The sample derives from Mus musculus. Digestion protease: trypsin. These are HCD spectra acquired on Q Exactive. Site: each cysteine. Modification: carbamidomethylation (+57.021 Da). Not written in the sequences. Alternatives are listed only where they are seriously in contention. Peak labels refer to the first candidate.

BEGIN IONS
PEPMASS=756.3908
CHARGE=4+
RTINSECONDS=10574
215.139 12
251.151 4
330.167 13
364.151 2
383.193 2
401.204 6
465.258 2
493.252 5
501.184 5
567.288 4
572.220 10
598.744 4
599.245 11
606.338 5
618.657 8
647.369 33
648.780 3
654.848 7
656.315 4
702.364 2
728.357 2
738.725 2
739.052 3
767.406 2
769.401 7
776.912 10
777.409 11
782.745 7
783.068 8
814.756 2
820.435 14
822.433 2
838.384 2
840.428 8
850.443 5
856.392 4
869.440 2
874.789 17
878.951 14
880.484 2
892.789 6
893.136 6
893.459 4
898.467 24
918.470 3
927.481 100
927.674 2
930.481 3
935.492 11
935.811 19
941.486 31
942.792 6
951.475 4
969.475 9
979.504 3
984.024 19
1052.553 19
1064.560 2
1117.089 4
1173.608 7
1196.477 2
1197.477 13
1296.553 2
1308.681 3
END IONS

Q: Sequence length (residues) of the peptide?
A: Residues: 27.

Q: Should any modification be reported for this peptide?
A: No, there is none to report.

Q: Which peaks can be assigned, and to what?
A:
y4: 567.288
y6 +TV: 767.406
y7 +L: 880.484
y11^2: 647.369
y14^2 +GSD: 776.912
y15^2 +F: 850.443
y16^2 +G: 878.951
y17^2 +P: 927.481
y17^3: 618.657
y18^2 +L: 984.024
y19^2 +H: 1052.553
y21^2 +NQ: 1173.608
y21^3: 782.745
y22^3 +L: 820.435
y23^3 +Y: 874.789
y24^3 +A: 898.467
y25^3 +E: 941.486
b3 +SLE: 330.167
b4 +A: 401.204
y17-18^2: 918.470
b4-18: 383.193
int. LT: 215.139
int. HL: 251.151
int. EAY: 364.151
int. LNQH: 493.252
y14^2 13C: 777.409

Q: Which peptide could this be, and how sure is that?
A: SLEAYLNQHLPGFGSDSRAVLTVTQYR 0.99

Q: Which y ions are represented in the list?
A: y4, y6, y7, y11, y14, y15, y16, y17, y18, y19, y21, y22, y23, y24 and y25.

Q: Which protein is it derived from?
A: Acyl-CoA dehydrogenase family member 11 (Acad11, Q80XL6), residues 22 to 48.

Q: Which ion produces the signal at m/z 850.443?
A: That's y15^2 at m/z 850.443, in other words the last 15 residues (FGSDSRAVLTVTQYR), charge 2+.

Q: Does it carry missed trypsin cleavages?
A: Yes: after R18 (1 in all).